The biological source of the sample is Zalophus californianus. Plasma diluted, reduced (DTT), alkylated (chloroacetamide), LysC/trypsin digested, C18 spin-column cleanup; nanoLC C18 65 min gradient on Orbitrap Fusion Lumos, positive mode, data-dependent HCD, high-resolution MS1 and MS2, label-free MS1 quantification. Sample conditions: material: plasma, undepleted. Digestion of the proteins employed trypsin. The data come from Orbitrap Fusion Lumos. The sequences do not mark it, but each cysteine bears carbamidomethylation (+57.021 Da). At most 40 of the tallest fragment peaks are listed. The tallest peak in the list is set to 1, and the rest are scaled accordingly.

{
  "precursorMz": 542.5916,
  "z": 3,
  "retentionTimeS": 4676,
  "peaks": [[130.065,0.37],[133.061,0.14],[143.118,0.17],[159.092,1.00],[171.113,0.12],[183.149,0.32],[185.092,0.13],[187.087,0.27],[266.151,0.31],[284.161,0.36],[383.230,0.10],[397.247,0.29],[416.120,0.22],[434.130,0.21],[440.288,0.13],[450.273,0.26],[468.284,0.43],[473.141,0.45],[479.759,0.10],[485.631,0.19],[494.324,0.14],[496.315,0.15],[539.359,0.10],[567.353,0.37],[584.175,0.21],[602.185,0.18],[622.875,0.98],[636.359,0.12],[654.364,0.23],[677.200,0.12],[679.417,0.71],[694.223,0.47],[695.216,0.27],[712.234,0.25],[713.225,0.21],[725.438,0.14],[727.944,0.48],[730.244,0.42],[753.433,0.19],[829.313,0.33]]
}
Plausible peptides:
- VPSVLAWVQETMAGN with an aluminium ion in place of three protons (+23.958 Da) (unlocalised) (toss-up, 40%)
Neutral mass: 1624.753 Da
Fragment ions: y1 = 133.06 | Imm-W = 159.09 | b3-H2O = 266.15 | b3 = 284.16 | b4 = 383.23 | int(PSVL) = 397.25 | int(PSVLA) = 468.28 | b5 = 496.32 | a6 = 539.36 | b6 = 567.35 | int(PSVLAW) = 654.36 | a7 = 725.44 | b7 = 753.43